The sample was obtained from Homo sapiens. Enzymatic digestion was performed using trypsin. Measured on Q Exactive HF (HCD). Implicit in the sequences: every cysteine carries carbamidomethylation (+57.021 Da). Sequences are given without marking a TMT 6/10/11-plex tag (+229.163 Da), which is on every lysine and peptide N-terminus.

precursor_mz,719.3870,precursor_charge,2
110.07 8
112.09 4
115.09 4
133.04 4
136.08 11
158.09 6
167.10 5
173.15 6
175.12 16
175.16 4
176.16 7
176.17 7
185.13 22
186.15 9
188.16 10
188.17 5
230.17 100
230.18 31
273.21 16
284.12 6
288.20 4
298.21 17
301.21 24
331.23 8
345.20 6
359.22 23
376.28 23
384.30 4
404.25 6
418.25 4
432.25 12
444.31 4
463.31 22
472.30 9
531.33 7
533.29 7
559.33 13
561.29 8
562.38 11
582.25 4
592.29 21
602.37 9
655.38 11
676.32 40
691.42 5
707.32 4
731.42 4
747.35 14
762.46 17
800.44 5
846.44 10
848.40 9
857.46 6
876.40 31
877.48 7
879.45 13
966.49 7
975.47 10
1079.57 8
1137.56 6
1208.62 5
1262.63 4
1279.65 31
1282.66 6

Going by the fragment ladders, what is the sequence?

With m/z 719.3870 and charge 2+, the precursor has a neutral mass of 1436.759 Da.

y ions: C-terminus first, starting mass water plus a proton (19.018):
y1 376.28: +357.26 = K(+229.16)
y2 463.31: +87.03 = S
y3 562.38: +99.07 = V
y4 691.42: +129.04 = E
y5 762.46: +71.04 = A
y6 877.48: +115.02 = D
y8 1137.56: +260.08 = a gap that may be E + M (this step gives no order)
Remaining mass between the last y ion and MH+: 300.21 = A with the terminal +229.16

b series, N-terminal residue first, counted from a proton (1.007):
b1 301.21: +300.20 = A with the terminal +229.16
b2 432.25: +131.04 = M
b3 561.29: +129.04 = perhaps E
b4 676.32: +115.03 = D
b5 747.35: +71.03 = A
b6 876.40: +129.05 = E
b7 975.47: +99.07 = V
Step from the last b ion to MH+ less water: 444.29 = a gap that may be K(+229.16) + S (this step gives no order)

Result: AM(129.04 Da)DAEVSK, incomplete where a mass is shown.

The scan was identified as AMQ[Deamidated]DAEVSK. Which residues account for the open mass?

Q[Deamidated] weighs 129.043, for the gap of 129.04.
Total: 1436.759 Da calculated, 1436.759 Da from the precursor.

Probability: 0.99
Marked peaks: 376.28 y1 | 463.31 y2 | 562.38 y3 | 691.42 y4 | 762.46 y5 | 877.48 y6 | 1137.56 y8 | 301.21 b1 | 432.25 b2 | 561.29 b3 | 676.32 b4 | 747.35 b5 | 876.40 b6 | 975.47 b7 | 273.21 a1 | 404.25 a2 | 533.29 a3 | 848.40 a6 | 230.17 cleaved tag